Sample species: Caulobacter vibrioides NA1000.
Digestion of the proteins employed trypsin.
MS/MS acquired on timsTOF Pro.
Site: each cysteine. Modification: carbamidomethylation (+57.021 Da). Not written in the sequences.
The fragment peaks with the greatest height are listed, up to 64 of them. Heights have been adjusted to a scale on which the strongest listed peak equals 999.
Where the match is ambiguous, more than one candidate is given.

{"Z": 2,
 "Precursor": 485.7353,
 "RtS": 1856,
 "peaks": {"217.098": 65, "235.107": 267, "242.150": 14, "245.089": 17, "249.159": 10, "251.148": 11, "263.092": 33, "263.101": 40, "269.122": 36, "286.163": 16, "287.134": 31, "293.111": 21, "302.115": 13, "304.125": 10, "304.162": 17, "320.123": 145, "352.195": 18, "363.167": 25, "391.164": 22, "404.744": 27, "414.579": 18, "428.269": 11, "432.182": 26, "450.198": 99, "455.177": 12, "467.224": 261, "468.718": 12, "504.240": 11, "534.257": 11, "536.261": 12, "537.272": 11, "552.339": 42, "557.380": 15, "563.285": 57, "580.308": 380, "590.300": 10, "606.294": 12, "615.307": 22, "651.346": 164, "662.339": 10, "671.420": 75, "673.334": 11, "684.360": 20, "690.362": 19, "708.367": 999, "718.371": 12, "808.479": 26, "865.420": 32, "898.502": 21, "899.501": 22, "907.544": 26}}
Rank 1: DFGAIYER
Posterior probability: 0.99
Calculated mass: 969.4556 Da; Precursor error: +0.5 ppm; Protein match: Phenylalanine-4-hydroxylase (phhA, Q9A7V7); Organism: Caulobacter vibrioides; Precursor neutral mass: 969.456 Da; Residues the ladder does not order: D1-F2, E7-R8
Peak assignments:
235.107  a2+
242.150  internal GAI
245.089  b2-H2O+
263.101  b2+
287.134  y2-NH3+
293.111  internal YE
302.115  b3-H2O+
304.162  y2+
320.123  b3+
363.167  a4+
391.164  b4+
450.198  y3-NH3+
467.224  y3+
504.240  b5+
563.285  y4-NH3+
580.308  y4+
651.346  y5+
690.362  y6-H2O+
708.367  y6+
Likely co-fragmented peptide: TLHPVVHGGLLGVR, 3+, precursor 485.62. Ions: b3+ 352.195, y5+ 557.380, y7+ 671.420, y8+ 808.479, y9+ 907.544